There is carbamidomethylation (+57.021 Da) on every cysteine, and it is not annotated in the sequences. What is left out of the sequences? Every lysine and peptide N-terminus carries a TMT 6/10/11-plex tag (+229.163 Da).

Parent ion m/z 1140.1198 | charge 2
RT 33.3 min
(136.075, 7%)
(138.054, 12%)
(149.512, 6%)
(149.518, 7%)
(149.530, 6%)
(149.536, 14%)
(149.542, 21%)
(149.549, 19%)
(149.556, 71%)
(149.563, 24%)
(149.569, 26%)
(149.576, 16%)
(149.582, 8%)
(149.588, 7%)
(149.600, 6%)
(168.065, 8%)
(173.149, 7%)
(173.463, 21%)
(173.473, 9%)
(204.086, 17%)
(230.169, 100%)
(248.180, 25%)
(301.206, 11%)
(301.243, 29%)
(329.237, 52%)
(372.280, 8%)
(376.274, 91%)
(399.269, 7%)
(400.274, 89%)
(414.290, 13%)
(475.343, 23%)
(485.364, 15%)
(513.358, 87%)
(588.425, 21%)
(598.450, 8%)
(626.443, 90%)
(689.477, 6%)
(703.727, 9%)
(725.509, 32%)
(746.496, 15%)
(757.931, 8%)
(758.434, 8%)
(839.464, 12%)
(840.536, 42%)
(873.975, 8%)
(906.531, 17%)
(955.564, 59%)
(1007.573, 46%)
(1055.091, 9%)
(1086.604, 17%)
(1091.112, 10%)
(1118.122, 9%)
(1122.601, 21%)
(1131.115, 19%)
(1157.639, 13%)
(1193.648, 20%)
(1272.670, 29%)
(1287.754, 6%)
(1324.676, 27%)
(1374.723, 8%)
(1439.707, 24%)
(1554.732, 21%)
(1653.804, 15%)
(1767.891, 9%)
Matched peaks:
376.274 → y1+ +K
475.343 → y2+ +V
588.425 → y3+ +L
689.477 → y4+ +T
746.496 → y5+ +G
906.531 → y6+ +C
1007.573 → y7+ +T
1122.601 → y8+ +D
1324.676 → y10+ +MA
1439.707 → y11+ +D
1554.732 → y12+ +D
1653.804 → y13+ +V
329.237 → b1+ +V
400.274 → b2+ +A
513.358 → b3+ +I
626.443 → b4+ +L
725.509 → b5+ +V
840.536 → b6+ +D
955.564 → b7+ +D
1086.604 → b8+ +M
1157.639 → b9+ +A
1272.670 → b10+ +D
301.243 → a1+
372.280 → a2+
485.364 → a3+
598.450 → a4+
1131.115 → precursor-H2O++
230.169 → tag ion
Top candidate: VAILVDDMADTCGTLVK
Reliability: very strong
Formula: C93[13C]8H173N21[15N]2O31S2
Precursor error: -3.0 ppm
Explained intensity: 68%
Species: Chaetomium thermophilum
Residues the ladder does not order: none

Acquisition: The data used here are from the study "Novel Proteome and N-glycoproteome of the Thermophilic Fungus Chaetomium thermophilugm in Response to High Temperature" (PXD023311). The sample originates from Thermochaetoides thermophila. The study asks how the thermophilic fungus Chaetomium thermophilum adapts to high temperature. Mycelia grown for 3 days at the minimum, optimum and maximum growth temperatures (30, 50 and 55 °C) were compared by TMT-labelled quantitative proteomics and HILIC-enriched N-glycoproteomics. Sample conditions: strain: CGMCC 3.17990; material: mycelium; medium: CCM medium; time: 3 days growth; temperature: 30, 50 and 55 °C mixed in one TMT set; fraction: 18. enzyme=trypsin. Spectra were recorded on Q Exactive Plus using HCD fragmentation.